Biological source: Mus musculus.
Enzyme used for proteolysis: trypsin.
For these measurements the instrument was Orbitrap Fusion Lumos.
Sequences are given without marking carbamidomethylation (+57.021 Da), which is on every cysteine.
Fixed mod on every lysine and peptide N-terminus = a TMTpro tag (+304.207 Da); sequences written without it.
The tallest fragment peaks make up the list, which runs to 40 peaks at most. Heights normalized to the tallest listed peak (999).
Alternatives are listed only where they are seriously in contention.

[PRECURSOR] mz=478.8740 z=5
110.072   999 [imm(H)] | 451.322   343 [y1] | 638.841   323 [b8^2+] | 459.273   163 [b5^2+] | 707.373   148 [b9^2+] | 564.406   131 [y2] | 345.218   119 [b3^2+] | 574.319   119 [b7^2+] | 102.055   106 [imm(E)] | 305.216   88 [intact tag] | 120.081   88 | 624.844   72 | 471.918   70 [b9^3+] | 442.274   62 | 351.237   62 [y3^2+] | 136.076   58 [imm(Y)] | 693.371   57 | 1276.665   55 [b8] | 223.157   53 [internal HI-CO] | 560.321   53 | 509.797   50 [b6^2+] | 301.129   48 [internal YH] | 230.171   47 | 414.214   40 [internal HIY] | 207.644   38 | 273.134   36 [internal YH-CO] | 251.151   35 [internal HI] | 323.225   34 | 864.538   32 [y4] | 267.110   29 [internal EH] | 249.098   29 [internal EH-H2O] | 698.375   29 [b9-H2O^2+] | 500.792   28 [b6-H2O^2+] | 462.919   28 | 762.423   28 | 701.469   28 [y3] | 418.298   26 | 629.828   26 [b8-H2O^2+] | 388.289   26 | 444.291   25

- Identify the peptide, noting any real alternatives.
  - RIDLDTEEHIYHLK (confidence 99%)